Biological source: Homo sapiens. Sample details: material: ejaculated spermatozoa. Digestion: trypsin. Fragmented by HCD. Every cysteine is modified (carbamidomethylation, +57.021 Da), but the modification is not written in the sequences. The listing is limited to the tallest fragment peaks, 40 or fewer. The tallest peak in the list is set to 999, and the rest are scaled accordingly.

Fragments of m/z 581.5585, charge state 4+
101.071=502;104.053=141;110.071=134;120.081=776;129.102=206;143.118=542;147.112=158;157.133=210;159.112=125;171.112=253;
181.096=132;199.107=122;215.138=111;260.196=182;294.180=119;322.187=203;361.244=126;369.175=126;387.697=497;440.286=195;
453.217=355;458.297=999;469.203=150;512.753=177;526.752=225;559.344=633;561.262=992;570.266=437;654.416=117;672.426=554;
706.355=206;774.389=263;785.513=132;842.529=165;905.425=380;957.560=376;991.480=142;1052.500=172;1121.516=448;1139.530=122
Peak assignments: 147.112: y1; 260.196: y2; 361.244: y3; 458.297: y4; 559.344: y5; 672.426: y6; 785.513: y7; 842.529: y8; 957.560: y9; 322.187: b3; 774.389: b7; 387.697: b7++; 905.425: b8; 453.217: b8++; 1052.500: b9; 526.752: b9++; 1139.530: b10; 570.266: b10++; 129.102: y1-H2O; 440.286: y4-H2O; 654.416: y6-H2O; 1121.516: b10-H2O; 561.262: b10-H2O++; 157.133: a2; 143.118: int(GL-CO); 171.112: int(GL); 181.096: int(TP-H2O); 199.107: int(TP); 215.138: int(LT); 101.071: imm. Q; 104.053: imm. M; 110.071: imm. H; 120.081: imm. F
Assignment: AIHIHSDMFSVQN(deam)GLLTPTLK [98%]
Monoisotopic mass: 2322.2042 Da | Mass error: +0.3 ppm | Intensity explained: 91% | Cleavages seen: 14 of 20 | Protein's organism: Homo sapiens | Precursor neutral mass: 2322.205 Da | Order not fixed by the main ion series: A1-H3, I4-D7, V11-Q12